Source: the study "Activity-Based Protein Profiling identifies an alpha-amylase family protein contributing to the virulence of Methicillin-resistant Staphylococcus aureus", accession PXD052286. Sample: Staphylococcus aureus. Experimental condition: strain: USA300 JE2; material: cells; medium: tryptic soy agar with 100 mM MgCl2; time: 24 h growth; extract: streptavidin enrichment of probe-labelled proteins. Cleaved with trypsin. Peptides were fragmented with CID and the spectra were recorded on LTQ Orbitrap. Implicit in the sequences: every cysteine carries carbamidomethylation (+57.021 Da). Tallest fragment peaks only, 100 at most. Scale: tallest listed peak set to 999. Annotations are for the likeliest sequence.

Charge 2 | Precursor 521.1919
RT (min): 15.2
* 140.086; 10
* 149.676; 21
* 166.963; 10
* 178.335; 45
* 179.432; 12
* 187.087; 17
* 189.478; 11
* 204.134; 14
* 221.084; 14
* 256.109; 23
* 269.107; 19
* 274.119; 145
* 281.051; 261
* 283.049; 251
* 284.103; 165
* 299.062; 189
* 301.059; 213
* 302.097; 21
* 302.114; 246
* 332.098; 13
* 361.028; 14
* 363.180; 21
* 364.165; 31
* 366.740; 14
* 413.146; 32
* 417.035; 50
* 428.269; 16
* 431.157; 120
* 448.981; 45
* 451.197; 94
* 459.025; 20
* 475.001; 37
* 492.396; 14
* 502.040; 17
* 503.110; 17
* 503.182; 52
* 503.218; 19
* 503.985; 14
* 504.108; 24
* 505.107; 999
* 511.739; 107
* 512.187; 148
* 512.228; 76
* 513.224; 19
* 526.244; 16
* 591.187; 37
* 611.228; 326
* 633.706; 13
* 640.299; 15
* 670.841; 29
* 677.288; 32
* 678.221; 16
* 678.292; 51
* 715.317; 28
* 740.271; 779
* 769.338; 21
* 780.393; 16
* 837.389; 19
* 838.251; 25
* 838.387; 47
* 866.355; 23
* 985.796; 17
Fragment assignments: 204.13: y2, 364.17: y3, 451.20: y4, 611.23: y5, 740.27: y6, 302.11: b2, 431.16: b3, 591.19: b4, 678.22: b5, 838.25: b6, 284.10: b2-H2O, 413.15: b3-H2O, 274.12: a2, 512.19: parent-H2O^2
Peptide: DWECSCGK 99%
Error: +0.1 ppm
Share of listed intensity explained: 42%
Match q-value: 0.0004
Observed mass: 1040.369 Da